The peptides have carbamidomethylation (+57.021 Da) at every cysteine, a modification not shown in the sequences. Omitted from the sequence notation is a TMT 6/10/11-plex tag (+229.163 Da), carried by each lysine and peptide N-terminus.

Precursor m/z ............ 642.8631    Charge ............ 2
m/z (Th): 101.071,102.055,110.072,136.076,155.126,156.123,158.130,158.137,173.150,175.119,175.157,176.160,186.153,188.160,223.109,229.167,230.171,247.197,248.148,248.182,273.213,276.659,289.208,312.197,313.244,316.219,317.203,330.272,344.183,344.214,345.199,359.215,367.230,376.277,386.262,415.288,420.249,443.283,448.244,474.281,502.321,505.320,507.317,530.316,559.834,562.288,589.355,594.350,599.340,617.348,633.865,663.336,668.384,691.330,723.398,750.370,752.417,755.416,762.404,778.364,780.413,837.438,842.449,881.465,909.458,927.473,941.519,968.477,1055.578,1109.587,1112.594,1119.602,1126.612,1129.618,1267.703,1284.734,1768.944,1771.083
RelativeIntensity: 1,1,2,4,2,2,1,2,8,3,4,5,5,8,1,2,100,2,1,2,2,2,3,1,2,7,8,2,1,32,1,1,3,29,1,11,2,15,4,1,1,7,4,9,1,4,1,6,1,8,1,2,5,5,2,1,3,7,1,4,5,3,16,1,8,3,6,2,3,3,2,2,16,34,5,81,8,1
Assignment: NVSSYEK
ID confidence: 0.99
Calculated mass: 1283.7127 Da; Matched intensity: 50%; Source protein: Protein kinase C and casein kinase substrate in neurons protein 2 (PACSIN2, Q9UNF0); Protein positions: 384-390; Residues whose order the peaks leave open: none
Marked peaks:
mz,ion
230.171,intact tag
344.214,b1
376.277,y1
842.449,y5
443.283,b2
415.288,a2
530.316,b3
617.348,b4
909.458,b6
505.320,y2
755.416,y4
316.219,a1
941.519,y6
668.384,y3
780.413,b5
136.076,imm(Y)
752.417,a5
502.321,a3
762.404,b5-H2O
102.055,imm(E)
589.355,a4
599.340,b4-H2O
633.865,precursor-H2O++
881.465,a6

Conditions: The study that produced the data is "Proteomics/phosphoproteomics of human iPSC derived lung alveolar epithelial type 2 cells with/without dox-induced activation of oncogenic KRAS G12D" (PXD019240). The sample is from Homo sapiens. Conditions of this sample: strain: iPSC line with NKX2-1 GFP and SFTPC tdTomato reporters; material: iPSC-derived alveolar epithelial type 2 cells; genotype: doxycycline-inducible KRAS G12D in AAVS1; extract: whole proteome; tmt mix: doxycycline vs vehicle. Proteins were cut into peptides with trypsin. Mass spectrometer: Q Exactive HF-X. Charge deconvolution was applied to those fragments whose charge was readable.